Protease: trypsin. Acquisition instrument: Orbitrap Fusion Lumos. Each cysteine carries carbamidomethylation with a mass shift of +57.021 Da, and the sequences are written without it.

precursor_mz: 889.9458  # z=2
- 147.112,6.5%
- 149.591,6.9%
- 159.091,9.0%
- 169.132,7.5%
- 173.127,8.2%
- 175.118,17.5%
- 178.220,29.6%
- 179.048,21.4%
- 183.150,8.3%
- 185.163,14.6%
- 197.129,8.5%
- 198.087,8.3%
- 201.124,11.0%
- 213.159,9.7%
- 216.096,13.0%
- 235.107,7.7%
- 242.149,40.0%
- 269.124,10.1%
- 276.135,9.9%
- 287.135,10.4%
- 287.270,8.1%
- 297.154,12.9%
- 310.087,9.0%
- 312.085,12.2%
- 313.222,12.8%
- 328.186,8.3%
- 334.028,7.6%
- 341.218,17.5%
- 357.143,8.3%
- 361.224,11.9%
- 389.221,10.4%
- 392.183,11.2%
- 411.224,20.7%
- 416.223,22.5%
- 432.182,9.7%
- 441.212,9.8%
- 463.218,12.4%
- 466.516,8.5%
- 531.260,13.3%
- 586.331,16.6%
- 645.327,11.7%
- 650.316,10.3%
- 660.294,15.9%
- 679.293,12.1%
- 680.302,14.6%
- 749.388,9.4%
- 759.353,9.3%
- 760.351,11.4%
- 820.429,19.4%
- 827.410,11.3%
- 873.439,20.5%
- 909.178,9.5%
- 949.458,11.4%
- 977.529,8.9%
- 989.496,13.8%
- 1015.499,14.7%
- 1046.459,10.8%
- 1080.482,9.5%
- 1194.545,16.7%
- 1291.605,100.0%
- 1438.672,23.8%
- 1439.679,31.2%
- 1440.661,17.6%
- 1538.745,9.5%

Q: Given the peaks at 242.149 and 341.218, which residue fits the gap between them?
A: Peak-to-peak difference 99.069; matches valine (V), residue mass 99.068.

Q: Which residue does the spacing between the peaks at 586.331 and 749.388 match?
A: The step is 163.057; tyrosine (Y) has residue mass 163.063 and matches it.

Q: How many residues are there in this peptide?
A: Residues: 17.

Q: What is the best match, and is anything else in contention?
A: AGLVFPNMEAYAVSPGR - confident

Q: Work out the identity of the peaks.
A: 175.118 y1; 242.149 b3; 313.222 a4; 341.218 b4; 416.223 y4; 586.331 y6; 749.388 y7; 820.429 y8; 949.458 y9; 1194.545 y11; 1291.605 y12; 1438.672 y13; 1439.679 y13 13C

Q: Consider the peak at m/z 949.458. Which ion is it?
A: Ion: y9. m/z: 949.458. Corresponds to the last 9 residues (EAYAVSPGR), charge 1+.

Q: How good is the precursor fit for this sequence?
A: From the calculated m/z, 889.9483, an error of -2.9 ppm follows.

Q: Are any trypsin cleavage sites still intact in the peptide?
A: Missed sites: 0.